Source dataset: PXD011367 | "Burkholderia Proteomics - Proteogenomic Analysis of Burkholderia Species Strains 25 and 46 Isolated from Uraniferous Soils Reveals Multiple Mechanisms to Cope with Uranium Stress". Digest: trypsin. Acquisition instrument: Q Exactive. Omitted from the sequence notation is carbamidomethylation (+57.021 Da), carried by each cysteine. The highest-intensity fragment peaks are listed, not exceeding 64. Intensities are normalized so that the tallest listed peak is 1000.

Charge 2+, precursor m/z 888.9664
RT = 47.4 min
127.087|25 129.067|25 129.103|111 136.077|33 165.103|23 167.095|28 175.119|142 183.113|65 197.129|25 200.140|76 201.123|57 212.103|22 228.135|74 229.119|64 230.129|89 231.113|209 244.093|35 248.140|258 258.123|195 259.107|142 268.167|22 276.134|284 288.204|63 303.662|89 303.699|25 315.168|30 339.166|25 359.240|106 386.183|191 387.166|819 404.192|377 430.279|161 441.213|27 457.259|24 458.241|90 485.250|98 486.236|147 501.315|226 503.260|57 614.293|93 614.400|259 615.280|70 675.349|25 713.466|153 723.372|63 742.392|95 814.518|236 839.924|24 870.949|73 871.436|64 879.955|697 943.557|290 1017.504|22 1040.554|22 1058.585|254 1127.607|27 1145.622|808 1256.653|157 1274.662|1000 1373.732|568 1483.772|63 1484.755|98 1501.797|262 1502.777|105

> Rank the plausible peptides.
QFQVESDETVLAAALR [99%]

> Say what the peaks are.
{"y1+": 175.12, "y2+": 288.20, "y3+": 359.24, "y4+": 430.28, "y5+": 501.32, "y6+": 614.40, "y7+": 713.47, "y8+": 814.52, "y9+": 943.56, "y10+": 1058.59, "y11+": 1145.62, "y12+": 1274.66, "y13+": 1373.73, "y14+": 1501.80, "b2+": 276.13, "b3+": 404.19, "b4+": 503.26, "y11-H2O+": 1127.61, "y12-H2O+": 1256.65, "y14-H2O+": 1483.77, "y14-NH3+": 1484.76, "y14-H2O++": 742.39, "b2-H2O+": 258.12, "b2-NH3+": 259.11, "b3-H2O+": 386.18, "b3-NH3+": 387.17, "b4-H2O+": 485.25, "b4-NH3+": 486.24, "b5-H2O+": 614.29, "b5-NH3+": 615.28, "a2+": 248.14, "prec-H2O++": 879.96, "int. TV-H2O": 183.11, "int. QV-CO": 200.14, "int. TV": 201.12, "int. QV": 228.14, "int. VE": 229.12}

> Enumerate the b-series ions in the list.
b2, b3 and b4.

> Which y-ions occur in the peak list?
y1, y2, y3, y4, y5, y6, y7, y8, y9, y10, y11, y12, y13 and y14.

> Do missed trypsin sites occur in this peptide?
No missed sites.

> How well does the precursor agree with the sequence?
The calculated m/z is 888.9600, so the error is +7.2 ppm.